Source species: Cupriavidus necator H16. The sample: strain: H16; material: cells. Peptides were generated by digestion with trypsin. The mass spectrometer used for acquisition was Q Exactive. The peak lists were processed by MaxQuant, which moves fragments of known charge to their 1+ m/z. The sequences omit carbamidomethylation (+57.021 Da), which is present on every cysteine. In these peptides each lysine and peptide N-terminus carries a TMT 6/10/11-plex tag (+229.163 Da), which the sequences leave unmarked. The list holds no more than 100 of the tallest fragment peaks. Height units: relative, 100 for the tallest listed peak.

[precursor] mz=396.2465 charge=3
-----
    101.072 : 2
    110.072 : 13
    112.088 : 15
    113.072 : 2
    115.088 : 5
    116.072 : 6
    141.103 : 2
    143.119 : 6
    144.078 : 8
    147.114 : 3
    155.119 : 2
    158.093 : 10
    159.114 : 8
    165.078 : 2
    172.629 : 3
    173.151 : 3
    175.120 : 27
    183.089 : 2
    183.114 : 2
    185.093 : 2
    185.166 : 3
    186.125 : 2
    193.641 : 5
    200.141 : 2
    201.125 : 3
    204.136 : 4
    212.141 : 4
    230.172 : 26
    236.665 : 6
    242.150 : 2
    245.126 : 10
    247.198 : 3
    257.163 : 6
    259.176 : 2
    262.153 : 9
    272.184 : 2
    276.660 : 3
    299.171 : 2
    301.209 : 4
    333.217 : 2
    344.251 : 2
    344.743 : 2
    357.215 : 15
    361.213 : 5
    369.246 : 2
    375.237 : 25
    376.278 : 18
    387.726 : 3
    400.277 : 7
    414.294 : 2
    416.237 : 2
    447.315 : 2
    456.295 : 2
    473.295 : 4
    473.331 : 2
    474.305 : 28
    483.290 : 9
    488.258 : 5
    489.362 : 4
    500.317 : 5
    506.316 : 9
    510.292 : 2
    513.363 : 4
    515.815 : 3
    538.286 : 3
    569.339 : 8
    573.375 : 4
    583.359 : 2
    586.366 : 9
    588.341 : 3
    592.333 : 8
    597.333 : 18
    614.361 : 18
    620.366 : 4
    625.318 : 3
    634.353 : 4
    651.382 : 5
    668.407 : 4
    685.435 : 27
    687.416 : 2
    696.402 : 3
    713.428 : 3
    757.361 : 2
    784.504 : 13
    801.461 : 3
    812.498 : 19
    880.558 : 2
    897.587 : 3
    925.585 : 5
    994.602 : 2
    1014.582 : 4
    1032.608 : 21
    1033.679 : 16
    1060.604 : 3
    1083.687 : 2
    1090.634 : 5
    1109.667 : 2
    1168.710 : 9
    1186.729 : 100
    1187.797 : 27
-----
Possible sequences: {"RNNVVLSR": 0.99}
Theoretical neutral mass: 1185.7145 Da
Backbone bonds with an ion: 7 of 7
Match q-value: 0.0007
Species: Cupriavidus necator
Marked peaks: 1186.729 = parent, 474.305 = y4, 175.120 = y1, 685.435 = a4, 230.172 = whole tag, 375.237 = y3, 812.498 = b5, 614.361 = b3, 597.333 = b3-NH3, 357.215 = b4++, 112.088 = imm R-NH3, 784.504 = a5, 158.093 = y1-NH3, 245.126 = y2-NH3, 586.366 = a3, 262.153 = y2, 483.290 = b2-NH3, 925.585 = b6, 500.317 = b2, 193.641 = b1++, 573.375 = y5, 696.402 = b4-NH3, 897.587 = a6, 713.428 = b4, 801.461 = y7, 299.171 = b3-NH3++, 994.602 = b7-H2O, 687.416 = y6, 456.295 = y4-H2O, 242.150 = b2-NH3++